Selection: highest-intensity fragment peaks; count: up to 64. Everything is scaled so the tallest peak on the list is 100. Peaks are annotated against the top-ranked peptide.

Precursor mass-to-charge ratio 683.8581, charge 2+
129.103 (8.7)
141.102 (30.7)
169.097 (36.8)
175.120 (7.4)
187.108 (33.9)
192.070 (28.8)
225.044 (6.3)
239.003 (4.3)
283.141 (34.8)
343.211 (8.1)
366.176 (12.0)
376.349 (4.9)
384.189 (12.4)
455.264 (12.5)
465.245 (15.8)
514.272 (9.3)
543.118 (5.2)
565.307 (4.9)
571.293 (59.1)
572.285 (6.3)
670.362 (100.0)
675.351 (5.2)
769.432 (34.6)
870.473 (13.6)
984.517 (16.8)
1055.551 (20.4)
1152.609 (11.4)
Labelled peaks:
y1	175.120
y3	343.211
y5	514.272
y6	571.293
y7	670.362
y8	769.432
y9	870.473
y10	984.517
y11	1055.551
y12	1152.609
a2	187.108
p-NH3++	675.351
int(PA-CO)	141.102
int(PA)	169.097
int(PAN)	283.141
int(PANT)	384.189
Peptide: DVPANTVVGGNPAR (99%)
PTMs: none | Formula: C57H95N19O20 | Bond coverage: 10 of 13 | Protein match: Probable maltose O-acetyltransferase (maa, P37515) | Species: Bacillus subtilis | Neutral mass: 1365.702 Da

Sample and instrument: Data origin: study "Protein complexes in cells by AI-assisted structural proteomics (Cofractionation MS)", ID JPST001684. Sample source (organism): Bacillus subtilis subsp. subtilis str. 168. Recorded for this sample: strain: 168. The enzyme used for digestion was trypsin. Instrument for these spectra: Q Exactive.